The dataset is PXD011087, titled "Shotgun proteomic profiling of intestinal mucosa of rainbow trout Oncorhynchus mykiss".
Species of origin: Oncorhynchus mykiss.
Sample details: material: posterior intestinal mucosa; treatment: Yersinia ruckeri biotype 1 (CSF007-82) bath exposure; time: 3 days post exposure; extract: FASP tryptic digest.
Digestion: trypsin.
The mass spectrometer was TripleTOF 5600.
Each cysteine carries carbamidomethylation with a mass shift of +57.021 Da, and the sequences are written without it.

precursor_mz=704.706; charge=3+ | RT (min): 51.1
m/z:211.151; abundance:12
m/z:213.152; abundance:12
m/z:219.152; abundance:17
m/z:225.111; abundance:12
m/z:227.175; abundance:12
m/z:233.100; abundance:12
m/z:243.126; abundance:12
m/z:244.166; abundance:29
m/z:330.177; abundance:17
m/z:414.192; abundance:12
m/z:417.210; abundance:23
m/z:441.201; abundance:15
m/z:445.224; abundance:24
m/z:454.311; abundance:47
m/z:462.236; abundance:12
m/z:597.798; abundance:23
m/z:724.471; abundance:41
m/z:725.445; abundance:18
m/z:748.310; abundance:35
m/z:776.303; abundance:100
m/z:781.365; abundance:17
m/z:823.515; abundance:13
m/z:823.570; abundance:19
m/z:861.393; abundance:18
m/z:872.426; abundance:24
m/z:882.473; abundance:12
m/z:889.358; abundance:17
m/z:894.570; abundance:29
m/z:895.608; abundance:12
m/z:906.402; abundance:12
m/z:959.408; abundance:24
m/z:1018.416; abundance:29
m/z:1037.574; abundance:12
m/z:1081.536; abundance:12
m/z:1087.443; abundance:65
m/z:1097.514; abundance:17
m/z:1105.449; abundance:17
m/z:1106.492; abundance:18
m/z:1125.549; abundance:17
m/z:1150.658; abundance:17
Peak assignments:
m/z 244.166: y2
m/z 454.311: y4
m/z 724.471: y7
m/z 776.303: b7
m/z 894.570: y9
m/z 1018.416: b9
m/z 1087.443: b10-18
m/z 1105.449: b10
Candidate: RGSDECAIESIAVAAKPIPK - good
Monoisotopic mass: 2111.1045 Da
Cleavages seen: 7 of 19
Residues the ladder does not order: R1-A7, I8-E9, A12-V13, A14-K16, P17-I18, P19-K20